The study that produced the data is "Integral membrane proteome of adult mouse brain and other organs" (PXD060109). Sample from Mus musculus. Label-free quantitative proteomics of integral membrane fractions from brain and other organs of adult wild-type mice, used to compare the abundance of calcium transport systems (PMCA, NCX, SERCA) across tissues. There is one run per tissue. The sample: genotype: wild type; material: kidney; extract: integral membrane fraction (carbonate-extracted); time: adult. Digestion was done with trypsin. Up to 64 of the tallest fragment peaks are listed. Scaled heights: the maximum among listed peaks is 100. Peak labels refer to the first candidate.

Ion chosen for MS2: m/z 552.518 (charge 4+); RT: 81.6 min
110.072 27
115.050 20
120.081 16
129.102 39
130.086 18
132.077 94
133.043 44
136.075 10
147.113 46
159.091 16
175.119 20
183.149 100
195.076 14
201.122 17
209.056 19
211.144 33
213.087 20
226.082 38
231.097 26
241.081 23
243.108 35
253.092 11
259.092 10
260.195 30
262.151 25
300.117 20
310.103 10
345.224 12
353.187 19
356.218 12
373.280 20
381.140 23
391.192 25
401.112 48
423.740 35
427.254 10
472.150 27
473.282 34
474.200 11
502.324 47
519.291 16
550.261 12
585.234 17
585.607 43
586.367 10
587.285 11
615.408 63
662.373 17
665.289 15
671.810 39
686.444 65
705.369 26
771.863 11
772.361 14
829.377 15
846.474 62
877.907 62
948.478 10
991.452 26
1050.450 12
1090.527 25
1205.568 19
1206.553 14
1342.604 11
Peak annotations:
mz,ion
175.12,y1
262.15,y2
391.19,y3
519.29,y4
705.37,y5
353.19,y5 2+
991.45,y8
1090.53,y9
1342.60,y11
671.81,y11 2+
771.86,y13 2+
829.38,y14 2+
877.91,y15 2+
585.61,y15 3+
243.11,b2
226.08,b2-NH3
550.26,b10-H2O 2+
300.12,internal-PDS
665.29,internal-PDSIHD
110.07,imm H
159.09,imm W
772.36,y13 2+ M+1
Possible identities:
- NQPLPDSIHDVGNDWKESR [0.99]
Calculated mass: 2206.0403 Da
Share of listed intensity explained: 31%
Cleavages seen: 12 of 18
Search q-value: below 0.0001
From protein: Solute carrier family 22, member 30 (Slc22a30, Q96LX3)
Position in protein: 520-538
Protein's organism: Mus musculus
Likely also present: EEC(cam)ALEIIK (2+, m/z 552.78): y1 147.11, b2 259.09, y2 260.20, y3 373.28, y4 502.32, y5 615.41, y6 686.44, y7 846.47